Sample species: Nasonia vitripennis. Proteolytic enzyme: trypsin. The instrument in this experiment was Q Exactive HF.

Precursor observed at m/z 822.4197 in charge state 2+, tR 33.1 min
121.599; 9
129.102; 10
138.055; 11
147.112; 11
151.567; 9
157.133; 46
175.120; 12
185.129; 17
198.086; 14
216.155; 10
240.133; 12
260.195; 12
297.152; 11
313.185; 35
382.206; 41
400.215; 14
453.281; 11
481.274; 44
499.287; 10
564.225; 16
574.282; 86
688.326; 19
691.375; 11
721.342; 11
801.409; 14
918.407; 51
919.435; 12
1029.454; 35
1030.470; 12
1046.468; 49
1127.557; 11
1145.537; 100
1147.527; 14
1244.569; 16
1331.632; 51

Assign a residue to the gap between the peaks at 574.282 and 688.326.
With a residue mass of 114.043, asparagine (N) matches the gap of 114.044.

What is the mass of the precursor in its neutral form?
In daltons, 1642.825, from (m/z − 1.00728) × 2.

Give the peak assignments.
y(1)-H2O (129.10), y(1) (147.11), a(2) (157.13), b(2) (185.13), b(3) (313.19), b(4)-H2O (382.21), b(4) (400.22), b(5)-H2O (481.27), b(5) (499.29), y(5) (574.28), y(6) (688.33), y(13)-H2O^2 (721.34), y(8) (918.41), y(9)-NH3 (1029.45), y(9) (1046.47), y(10) (1145.54), y(12) (1331.63)

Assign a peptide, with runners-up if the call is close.
AIQSVVQTENPSNEK
Reliability: confident